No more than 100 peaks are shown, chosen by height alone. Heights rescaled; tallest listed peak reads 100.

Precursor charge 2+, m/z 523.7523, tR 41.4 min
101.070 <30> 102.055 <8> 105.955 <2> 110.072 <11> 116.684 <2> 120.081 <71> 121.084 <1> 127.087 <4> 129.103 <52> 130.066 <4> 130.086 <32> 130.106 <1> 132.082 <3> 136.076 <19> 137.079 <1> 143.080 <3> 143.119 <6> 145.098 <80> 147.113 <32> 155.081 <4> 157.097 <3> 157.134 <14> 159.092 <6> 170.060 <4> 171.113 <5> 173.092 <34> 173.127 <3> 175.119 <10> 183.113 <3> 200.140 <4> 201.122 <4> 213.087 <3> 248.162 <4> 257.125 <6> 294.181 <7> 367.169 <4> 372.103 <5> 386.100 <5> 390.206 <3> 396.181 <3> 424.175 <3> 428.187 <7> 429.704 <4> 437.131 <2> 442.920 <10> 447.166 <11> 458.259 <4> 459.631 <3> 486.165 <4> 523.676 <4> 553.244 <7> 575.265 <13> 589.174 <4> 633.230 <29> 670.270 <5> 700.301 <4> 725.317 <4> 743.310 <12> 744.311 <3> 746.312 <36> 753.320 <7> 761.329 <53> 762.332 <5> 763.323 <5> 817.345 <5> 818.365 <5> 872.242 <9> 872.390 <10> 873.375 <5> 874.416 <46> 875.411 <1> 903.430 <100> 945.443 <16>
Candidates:
#1 TAIGEMQFK with a sodium ion in place of a proton (+21.982 Da); the site is not settled (prob. 0.90)
Neutral mass: 1045.490 Da
Peaks accounted for: 101.070 Imm-Q | 120.081 Imm-F | 121.084 Imm-F isotope | 129.103 y1-H2O | 130.086 y1-NH3 | 130.106 y1-H2O isotope | 143.119 int IG-CO | 145.098 a2 | 147.113 y1 | 155.081 b2-H2O | 171.113 int IG | 173.092 b2 | 294.181 y2 | 743.310 y6-H2O | 744.311 y6-H2O isotope | 753.320 b7 | 761.329 y6 | 762.332 y6 isotope | 874.416 y7 | 875.411 y7 isotope | 945.443 y8

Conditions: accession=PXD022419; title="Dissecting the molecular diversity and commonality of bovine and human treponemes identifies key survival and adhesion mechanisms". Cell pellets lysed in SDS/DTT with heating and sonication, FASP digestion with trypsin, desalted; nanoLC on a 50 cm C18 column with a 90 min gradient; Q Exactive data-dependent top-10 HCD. The sample: material: cell pellet. The proteins underwent trypsin digestion. Which instrument? Q Exactive.